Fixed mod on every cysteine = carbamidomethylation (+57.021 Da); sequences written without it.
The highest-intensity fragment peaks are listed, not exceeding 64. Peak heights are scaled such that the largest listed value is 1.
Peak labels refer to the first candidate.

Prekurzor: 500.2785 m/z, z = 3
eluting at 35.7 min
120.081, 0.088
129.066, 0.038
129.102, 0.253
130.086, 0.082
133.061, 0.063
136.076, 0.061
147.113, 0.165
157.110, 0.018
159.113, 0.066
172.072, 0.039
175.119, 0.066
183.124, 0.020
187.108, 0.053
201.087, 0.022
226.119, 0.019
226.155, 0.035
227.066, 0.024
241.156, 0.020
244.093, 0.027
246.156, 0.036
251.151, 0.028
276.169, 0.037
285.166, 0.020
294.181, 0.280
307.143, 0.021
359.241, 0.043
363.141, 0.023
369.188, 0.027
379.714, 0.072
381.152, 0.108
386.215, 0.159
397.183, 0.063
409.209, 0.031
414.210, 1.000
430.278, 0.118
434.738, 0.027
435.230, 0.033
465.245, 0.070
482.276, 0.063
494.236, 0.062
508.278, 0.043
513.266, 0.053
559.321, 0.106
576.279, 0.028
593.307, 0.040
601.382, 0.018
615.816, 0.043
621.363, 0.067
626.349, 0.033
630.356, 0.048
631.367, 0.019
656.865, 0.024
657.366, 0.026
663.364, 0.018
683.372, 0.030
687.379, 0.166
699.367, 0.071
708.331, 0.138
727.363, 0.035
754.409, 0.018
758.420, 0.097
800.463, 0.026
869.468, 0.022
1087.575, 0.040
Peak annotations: y1 +R 175.119, y2 +A 246.156, y3 +L 359.241, y4 +A 430.278, y5 +E 559.321, y6 +A 630.356, y7 +G 687.379, y8 +I 800.463, y11 +SAE 1087.575, y13++ +PK 656.865, b2 +VS 187.108, b7 699.367, b9 +IG 869.468, y1-H2O 157.110, a2 159.113, y13++ M+1 657.366
Sequence: VSPKSAEIGAEALAR
Reliability: confident, 99%
Other possibilities: none
Modifications: none
Formula: C64H111N19O22
Calculated monoisotopic mass: 1497.8151 Da
Precursor error: -1.0 ppm
Intensity explained: 20%
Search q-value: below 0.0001
Taxon: Dicentrarchus labrax
Measured neutral mass: 1497.814 Da

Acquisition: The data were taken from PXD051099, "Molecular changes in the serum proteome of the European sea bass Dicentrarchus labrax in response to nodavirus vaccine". The analysed material came from Dicentrarchus labrax. Experimental condition: material: blood serum. For digestion, trypsin was used. The measurements were made on Orbitrap Exploris 480.